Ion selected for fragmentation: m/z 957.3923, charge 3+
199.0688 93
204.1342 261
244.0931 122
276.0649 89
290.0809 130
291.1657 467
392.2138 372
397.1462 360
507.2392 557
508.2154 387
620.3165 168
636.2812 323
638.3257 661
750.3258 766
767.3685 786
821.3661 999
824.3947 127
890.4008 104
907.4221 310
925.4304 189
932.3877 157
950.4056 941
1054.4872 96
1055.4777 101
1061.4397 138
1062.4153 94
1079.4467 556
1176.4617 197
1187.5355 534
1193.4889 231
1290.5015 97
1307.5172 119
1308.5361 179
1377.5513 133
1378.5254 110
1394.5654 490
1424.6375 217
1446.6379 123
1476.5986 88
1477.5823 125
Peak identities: y2 = 204.1342, y3 = 291.1657, y4 = 392.2138, y5 = 507.2392, y6 = 636.2812, y7 = 750.3258, y8 = 821.3661, y9 = 950.4056, y10 = 1079.4467, y11 = 1193.4889, y13 = 1394.5654, b5 = 397.1462, b7 = 638.3257, b8 = 767.3685, b9 = 824.3947, b10 = 925.4304, b12 = 1187.5355, b14 = 1476.5986, b24++ = 1290.5015, y9-H2O = 932.3877, y10-H2O = 1061.4397, y10-NH3 = 1062.4153, y11-NH3 = 1176.4617, y13-NH3 = 1377.5513, b6-NH3 = 508.2154, b7-H2O = 620.3165, b10-H2O = 907.4221, b11-H2O = 1054.4872, b11-NH3 = 1055.4777, internal-NE = 244.0931, internal-DC[Carbamidomethyl] = 276.0649, internal-C[Carbamidomethyl]E = 290.0809
Shortlist:
1. [Gln->pyro-Glu]-QGGNGKIEGTFDC[Carbamidomethyl]ESNNEEANEDTSGK (confidence 0.99)
Mods: cyclisation to pyroglutamate on the N-terminus and carbamidomethylation on C13
Formula: C113H172N34O52S
Mass error: -1.0 ppm
Share of listed intensity explained: 91%
Bond coverage: 17 of 26
From protein: Uncharacterized protein (SMACR_05542, A0A8S9A1P9)
Position in protein: 341-367
Organism: Sordaria macrospora
Observed mass: 2869.155 Da

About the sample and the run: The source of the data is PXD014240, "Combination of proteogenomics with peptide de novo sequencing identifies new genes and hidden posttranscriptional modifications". Species sampled: Sordaria macrospora. Experimental condition: strain: R19027 (wild type); genotype: wild type; genome: PRJNA391581; material: mycelium; time: 7 days; medium: BMM liquid medium; method: trypsin digestion, pH 8. For digestion, trypsin was used.